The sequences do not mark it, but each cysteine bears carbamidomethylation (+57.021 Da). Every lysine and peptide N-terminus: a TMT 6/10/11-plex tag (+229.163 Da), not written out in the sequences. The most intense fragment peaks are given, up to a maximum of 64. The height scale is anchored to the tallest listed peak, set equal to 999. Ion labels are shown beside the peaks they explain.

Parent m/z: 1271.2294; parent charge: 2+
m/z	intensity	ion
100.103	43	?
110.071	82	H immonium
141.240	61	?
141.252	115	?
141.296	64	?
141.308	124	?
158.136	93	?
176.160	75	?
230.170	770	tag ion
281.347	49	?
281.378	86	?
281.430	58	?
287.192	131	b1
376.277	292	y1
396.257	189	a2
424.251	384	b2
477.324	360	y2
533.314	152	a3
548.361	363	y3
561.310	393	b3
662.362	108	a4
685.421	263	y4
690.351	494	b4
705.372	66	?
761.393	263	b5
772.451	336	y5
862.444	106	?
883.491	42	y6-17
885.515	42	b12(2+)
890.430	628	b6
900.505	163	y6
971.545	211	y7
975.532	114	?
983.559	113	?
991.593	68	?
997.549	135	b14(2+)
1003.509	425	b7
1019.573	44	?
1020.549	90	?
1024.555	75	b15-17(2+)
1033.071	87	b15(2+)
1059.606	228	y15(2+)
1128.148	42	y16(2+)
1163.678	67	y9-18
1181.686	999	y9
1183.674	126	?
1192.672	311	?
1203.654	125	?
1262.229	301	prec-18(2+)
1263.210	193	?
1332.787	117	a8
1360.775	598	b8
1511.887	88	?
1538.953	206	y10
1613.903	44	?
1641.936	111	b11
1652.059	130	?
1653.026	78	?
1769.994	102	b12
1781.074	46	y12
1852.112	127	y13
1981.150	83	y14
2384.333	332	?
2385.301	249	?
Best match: GHHEAEIKPLAQSHATK 50% or GHHEAELKPLAQSHATK 50%
Neutral mass: 2540.444 Da

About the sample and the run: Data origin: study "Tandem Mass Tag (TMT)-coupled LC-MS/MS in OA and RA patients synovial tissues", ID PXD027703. Organism(s): Homo sapiens. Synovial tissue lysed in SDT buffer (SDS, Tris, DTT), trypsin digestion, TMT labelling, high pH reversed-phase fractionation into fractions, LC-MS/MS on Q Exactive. Recorded for this sample: run type: fraction series; material: synovial tissue; mixed groups: rheumatoid arthritis pools and osteoarthritis pools; extract: high pH reversed-phase peptide fraction. Proteolysis was carried out with trypsin. Spectra from Q Exactive, fragmentation method HCD.